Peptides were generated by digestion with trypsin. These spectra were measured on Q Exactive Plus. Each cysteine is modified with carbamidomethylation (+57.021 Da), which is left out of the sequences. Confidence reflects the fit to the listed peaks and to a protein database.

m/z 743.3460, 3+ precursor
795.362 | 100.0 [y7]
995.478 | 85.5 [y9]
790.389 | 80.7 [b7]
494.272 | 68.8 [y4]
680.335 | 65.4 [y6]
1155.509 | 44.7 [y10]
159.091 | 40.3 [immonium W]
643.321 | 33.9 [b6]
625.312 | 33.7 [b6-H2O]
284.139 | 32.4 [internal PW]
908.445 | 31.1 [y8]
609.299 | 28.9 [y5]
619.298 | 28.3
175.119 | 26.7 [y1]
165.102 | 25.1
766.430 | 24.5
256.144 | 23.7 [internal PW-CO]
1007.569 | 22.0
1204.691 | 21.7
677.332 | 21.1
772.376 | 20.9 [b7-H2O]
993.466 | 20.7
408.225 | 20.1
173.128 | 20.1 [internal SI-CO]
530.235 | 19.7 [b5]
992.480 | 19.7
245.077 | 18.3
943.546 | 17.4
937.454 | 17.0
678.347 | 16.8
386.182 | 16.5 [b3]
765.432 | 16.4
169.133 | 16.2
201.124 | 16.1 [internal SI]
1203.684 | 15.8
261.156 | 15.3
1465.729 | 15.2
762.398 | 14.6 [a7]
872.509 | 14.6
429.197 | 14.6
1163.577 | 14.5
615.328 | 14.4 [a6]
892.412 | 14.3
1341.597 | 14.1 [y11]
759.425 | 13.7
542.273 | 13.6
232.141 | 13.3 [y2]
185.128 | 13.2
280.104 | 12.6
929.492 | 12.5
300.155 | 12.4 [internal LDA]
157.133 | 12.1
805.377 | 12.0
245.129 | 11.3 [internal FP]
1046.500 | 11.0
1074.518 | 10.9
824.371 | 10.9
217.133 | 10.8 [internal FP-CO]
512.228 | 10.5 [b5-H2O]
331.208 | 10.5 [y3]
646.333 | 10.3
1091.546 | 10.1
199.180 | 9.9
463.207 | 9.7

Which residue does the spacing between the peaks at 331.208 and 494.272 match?
The separation is 163.064, consistent with tyrosine (Y) at residue mass 163.063.

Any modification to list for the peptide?
No.

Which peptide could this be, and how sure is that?
TFHGSIFPWCSLDADYVGR (prob. 0.99)

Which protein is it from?
Binder of sperm 1 (rsvp14, B7VBV2), residues 59 to 77 (shared; other genes: 1).